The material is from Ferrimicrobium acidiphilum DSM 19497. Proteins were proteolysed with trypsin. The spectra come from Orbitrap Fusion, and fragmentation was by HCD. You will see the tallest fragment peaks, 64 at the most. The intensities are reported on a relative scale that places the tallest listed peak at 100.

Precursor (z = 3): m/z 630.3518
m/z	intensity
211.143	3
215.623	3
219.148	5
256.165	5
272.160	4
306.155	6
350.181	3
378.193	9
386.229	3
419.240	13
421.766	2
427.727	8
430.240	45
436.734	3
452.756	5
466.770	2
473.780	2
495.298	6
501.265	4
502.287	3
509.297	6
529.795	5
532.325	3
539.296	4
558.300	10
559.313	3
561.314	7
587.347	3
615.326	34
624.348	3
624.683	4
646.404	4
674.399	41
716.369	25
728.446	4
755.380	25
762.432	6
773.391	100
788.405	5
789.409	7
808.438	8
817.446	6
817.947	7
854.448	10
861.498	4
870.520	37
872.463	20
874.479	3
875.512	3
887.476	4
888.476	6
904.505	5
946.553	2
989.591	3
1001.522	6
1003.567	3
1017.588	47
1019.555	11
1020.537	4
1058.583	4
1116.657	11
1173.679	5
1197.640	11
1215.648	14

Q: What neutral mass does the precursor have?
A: It comes to 1888.034 Da, via (m/z − 1.00728) × 3.

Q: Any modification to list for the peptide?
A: None to report.

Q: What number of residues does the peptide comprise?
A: 19 amino acid residues.

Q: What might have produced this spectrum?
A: AALPAHIPVFVGTGQPSAR
Probability correct: 99%

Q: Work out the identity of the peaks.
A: internal-LP 211.143; y4++ 215.623; b3+ 256.165; internal-PAH 306.155; y8-H2O++ 378.193; b8++ 386.229; internal-LPAH 419.240; y9-H2O++ 427.727; y4+ 430.240; y9++ 436.734; y10-H2O++ 501.265; b10++ 509.297; y5+ 558.300; b6+ 561.314; b12++ 587.347; y6+ 615.326; precursor-H2O+++ 624.348; precursor-NH3+++ 624.683; a7+ 646.404; b7+ 674.399; y7+ 716.369; y8-H2O+ 755.380; y8+ 773.391; y16-H2O++ 808.438; y16++ 817.446; y16++ iso1 817.947; y9-H2O+ 854.448; b9+ 870.520; y9+ 872.463; a10+ 989.591; y10-H2O+ 1001.522; b10+ 1017.588; b11+ 1116.657; b12+ 1173.679; y12-H2O+ 1197.640; y12+ 1215.648

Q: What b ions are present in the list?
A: b3, b6, b7, b8, b9, b10, b11 and b12.